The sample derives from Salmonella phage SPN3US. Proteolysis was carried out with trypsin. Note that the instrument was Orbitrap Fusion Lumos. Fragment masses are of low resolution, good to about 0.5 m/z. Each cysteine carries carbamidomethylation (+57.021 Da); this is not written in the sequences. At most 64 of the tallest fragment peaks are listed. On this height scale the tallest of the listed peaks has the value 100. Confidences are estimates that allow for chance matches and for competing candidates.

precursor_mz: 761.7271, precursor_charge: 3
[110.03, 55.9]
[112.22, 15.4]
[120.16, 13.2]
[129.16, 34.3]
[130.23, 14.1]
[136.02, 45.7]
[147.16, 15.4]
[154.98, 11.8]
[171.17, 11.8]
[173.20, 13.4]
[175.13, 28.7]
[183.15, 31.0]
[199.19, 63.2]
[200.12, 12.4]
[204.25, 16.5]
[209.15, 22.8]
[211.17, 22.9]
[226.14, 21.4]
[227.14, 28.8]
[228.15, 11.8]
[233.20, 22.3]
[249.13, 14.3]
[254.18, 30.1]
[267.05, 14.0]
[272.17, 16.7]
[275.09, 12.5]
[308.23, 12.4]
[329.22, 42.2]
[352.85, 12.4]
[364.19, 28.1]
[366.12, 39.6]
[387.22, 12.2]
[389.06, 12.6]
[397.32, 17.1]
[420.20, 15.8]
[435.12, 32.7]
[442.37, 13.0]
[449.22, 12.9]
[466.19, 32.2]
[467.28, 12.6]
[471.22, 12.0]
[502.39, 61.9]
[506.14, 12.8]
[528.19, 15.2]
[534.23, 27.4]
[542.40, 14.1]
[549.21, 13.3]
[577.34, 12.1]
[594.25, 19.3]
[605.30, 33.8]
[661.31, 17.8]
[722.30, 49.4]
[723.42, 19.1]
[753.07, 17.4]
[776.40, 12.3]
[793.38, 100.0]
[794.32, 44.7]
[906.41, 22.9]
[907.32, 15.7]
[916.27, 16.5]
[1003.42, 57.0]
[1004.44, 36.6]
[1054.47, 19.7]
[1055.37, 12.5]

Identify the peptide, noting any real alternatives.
{"LLPEHAVAYDGNPLAQQHGPR": "99%"}

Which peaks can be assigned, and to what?
793.38 (y7); 199.19 (a2); 502.39 (y9++); 1003.42 (y9); 110.03 (H immonium); 722.30 (y6); 136.02 (Y immonium); 794.32 (y7 13C); 329.22 (y3); 1004.44 (y9 13C); 466.19 (y4); 254.18 (y2-H2O); 227.14 (b2); 175.13 (y1); 906.41 (y8); 209.15 (b2-H2O); 594.25 (y5); 723.42 (y6 13C); 661.31 (b6); 397.32 (y7++); 272.17 (y2); 907.32 (y8 13C); 449.22 (y4-NH3); 467.28 (y4 13C)

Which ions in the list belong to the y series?
y1, y2, y3, y4, y5, y6, y7, y8 and y9.

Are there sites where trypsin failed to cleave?
Zero.